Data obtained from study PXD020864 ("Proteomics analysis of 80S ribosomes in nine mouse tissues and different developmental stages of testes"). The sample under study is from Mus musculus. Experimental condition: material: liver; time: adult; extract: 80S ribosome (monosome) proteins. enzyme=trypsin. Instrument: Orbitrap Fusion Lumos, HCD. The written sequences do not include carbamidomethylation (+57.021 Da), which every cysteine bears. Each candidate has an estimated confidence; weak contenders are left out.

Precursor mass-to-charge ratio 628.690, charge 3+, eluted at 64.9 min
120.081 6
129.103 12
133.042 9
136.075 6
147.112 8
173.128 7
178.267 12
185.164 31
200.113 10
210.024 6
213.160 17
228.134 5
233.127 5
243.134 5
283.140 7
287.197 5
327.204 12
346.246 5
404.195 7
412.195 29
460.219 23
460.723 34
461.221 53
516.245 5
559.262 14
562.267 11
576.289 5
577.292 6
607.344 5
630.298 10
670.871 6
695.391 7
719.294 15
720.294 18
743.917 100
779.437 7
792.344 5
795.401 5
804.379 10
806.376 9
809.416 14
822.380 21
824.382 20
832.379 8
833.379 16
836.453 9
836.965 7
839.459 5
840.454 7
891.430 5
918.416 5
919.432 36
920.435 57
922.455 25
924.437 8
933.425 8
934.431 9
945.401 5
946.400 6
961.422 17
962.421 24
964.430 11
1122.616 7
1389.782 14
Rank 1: VLNAPPGISLISFNDKAK, probability 0.90
Chemical formula: C86H142N22O25
Monoisotopic mass: 1883.0516 Da
Backbone bonds with an ion: 8 of 17
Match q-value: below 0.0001
Observed mass: 1883.048 Da
Residues the ladder does not order: V1-L2, P6-I8, S9-I11, S12-D15, K16-A17
Assignments: {"743.917": "y14++", "185.164": "a2", "213.160": "b2", "809.416": "y7", "1389.782": "y13", "129.103": "y1-H2O", "327.204": "b3", "836.453": "y16++", "147.112": "y1", "1122.616": "y10", "779.437": "y15++", "695.391": "y13++", "283.140": "internal-NAP", "120.081": "immonium F", "346.246": "y3"}